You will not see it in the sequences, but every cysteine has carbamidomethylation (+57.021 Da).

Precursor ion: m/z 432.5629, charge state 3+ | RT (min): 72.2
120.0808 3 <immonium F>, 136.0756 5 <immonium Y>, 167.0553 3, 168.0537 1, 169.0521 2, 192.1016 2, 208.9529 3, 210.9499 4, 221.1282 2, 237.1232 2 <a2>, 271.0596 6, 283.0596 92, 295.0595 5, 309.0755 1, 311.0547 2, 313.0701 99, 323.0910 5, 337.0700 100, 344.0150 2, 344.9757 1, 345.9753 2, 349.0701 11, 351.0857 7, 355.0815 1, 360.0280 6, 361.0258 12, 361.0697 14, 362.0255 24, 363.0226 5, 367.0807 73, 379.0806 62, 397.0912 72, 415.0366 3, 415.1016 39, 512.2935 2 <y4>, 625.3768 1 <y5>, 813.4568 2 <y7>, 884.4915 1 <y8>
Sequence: YTFASTLSHLR
Match confidence: 90%
Chemical formula: C59H90N16O17 | Monoisotopic mass: 1294.6670 Da | Error: -0.1 ppm | Explained intensity: 2% | Order not fixed by the main ion series: Y1-F3, S5-T6, S8-R11

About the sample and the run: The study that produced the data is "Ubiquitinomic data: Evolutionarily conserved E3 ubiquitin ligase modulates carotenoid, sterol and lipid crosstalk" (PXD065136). Sample from Phaffia rhodozyma. Experimental condition: strain: CBS 6938; material: cells; time: 12 h culture; extract: K-ε-GG ubiquitin remnant peptide enrichment. Digestion enzyme: trypsin. The peptide ions were fragmented by HCD; the mass spectrometer was Q Exactive HF-X.